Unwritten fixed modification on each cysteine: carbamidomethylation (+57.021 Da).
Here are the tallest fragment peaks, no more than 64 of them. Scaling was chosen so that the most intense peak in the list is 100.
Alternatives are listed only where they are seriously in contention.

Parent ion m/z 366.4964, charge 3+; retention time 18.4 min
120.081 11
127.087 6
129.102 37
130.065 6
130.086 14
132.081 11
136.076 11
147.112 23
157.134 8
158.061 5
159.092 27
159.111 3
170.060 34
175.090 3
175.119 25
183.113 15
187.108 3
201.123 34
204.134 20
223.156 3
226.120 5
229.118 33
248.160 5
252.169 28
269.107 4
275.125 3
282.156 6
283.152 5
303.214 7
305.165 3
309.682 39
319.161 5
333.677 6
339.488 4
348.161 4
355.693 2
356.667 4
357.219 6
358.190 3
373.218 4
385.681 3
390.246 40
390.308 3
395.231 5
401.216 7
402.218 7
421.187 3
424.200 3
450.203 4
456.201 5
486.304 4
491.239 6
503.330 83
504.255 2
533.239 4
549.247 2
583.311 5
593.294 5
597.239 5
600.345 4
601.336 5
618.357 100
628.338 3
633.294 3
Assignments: 129.102 y1-H2O, 130.086 y1-NH3, 147.112 y1, 159.092 W immonium, 187.108 y2-NH3, 204.134 y2, 319.161 y3, 424.200 y8-CH4SO^2, 450.203 y4, 456.201 y8^2, 533.239 y5-CH4SO, 597.239 y5
Candidates:
#1 WADKM[Oxidation]MDGK | good
PTMs: oxidation on M5
Molecular formula: C46H72N12O15S2
Theoretical neutral mass: 1096.4682 Da
Mass error: -0.7 ppm
Matched intensity: 19%
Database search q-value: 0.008
Order taken from the database: A2-K4

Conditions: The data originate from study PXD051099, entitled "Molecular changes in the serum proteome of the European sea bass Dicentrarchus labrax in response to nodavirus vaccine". Origin (species): Dicentrarchus labrax. The study characterises the serum proteome of European sea bass by shotgun proteomics and compares serum from fish vaccinated against red-spotted grouper nervous necrosis nodavirus (RGNNV) with serum from unvaccinated fish. Sample conditions: material: blood serum. The digesting enzyme was trypsin. The experiment used Orbitrap Exploris 480 as its mass spectrometer.